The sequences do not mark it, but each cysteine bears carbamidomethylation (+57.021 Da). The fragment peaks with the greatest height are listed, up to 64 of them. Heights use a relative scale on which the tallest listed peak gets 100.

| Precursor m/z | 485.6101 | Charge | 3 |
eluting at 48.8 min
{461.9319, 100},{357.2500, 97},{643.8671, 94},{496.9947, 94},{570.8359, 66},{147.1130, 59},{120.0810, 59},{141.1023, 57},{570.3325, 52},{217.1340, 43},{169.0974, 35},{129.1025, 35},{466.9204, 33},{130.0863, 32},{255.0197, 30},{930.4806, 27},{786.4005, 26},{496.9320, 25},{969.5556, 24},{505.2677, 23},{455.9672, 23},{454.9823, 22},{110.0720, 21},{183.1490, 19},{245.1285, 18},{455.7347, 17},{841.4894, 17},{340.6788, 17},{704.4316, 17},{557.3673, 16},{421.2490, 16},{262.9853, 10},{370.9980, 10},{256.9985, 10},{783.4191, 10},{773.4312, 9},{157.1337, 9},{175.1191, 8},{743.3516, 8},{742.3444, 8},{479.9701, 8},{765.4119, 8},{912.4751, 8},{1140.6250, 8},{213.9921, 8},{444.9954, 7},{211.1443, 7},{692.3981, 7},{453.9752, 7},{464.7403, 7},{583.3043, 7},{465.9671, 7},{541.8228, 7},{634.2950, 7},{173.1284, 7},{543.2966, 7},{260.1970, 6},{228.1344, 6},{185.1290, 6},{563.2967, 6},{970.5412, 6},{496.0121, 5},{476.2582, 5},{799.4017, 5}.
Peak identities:
imm(H)	110.0720
imm(F)	120.0810
y1-H2O	129.1025
y1-NH3	130.0863
a2	141.1023
y1	147.1130
b2	169.0974
internal PL-CO	183.1490
internal PL	211.1443
internal PF-CO	217.1340
internal GLG	228.1344
internal PF	245.1285
y2	260.1970
y3	357.2500
y7^2+	421.2490
y13^3+	461.9319
y10^2+	541.8228
b6	543.2966
y5	557.3673
y11^2+	570.3325
y11^2+ M+1	570.8359
y12^2+	643.8671
y13^2+	692.3981
y6	704.4316
y7	841.4894
y9	969.5556
Match: APFGLGAHFTVPLK - almost certain, 99%
Modified residues: none | Formula: C71H107N17O16 | Monoisotopic mass: 1453.8082 Da | Matched intensity: 63% | From protein: Transmembrane protein 223 (TMEM223, A0PJW6) | Residues: 139-152 | Organism: Homo sapiens | Residues whose order the peaks leave open: T10-V11

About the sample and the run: Source organism: Homo sapiens. Fragmented by HCD.